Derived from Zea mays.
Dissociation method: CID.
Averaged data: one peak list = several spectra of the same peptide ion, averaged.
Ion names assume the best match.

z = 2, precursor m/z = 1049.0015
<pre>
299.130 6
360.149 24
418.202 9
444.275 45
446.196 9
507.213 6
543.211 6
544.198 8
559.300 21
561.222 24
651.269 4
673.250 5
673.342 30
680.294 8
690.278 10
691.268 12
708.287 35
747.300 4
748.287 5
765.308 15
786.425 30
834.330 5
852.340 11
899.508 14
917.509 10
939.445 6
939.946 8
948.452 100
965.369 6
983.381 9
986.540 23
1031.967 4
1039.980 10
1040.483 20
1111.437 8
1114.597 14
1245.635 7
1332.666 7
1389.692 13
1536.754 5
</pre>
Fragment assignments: 444.275 (y4), 559.300 (y5 +D), 673.342 (y6 +N), 786.425 (y7 +L), 899.508 (y8 +L), 986.540 (y9 +S), 1114.597 (y10 +Q), 1245.635 (y11 +M), 1332.666 (y12 +S), 1389.692 (y13 +G), 1536.754 (y14 +F), 948.452 (y17 2+ +PFD), 299.130 (b3 +SNP), 446.196 (b4 +F), 561.222 (b5 +D), 708.287 (b6 +F), 765.308 (b7 +G), 852.340 (b8 +S), 983.381 (b9 +M), 1111.437 (b10 +Q), 939.445 (y17-H2O 2+), 939.946 (y17-NH3 2+), 543.211 (b5-H2O), 544.198 (b5-NH3), 690.278 (b6-H2O), 691.268 (b6-NH3), 747.300 (b7-H2O), 748.287 (b7-NH3), 834.330 (b8-H2O), 965.369 (b9-H2O), 418.202 (a4), 680.294 (a6), 1039.980 (precursor-H2O 2+), 1040.483 (precursor-NH3 2+), 360.149 (PFD internal), 507.213 (PFDF internal), 651.269 (PFDFGS internal)
Best candidate: SNPFDFGSMQSLLNDPSIK
Est. probability: 99%
Modified residues: none; Molecular formula: C92H141N23O31S; Theoretical neutral mass: 2095.9885 Da; Order not fixed by the main ion series: S1-N2, P16-K19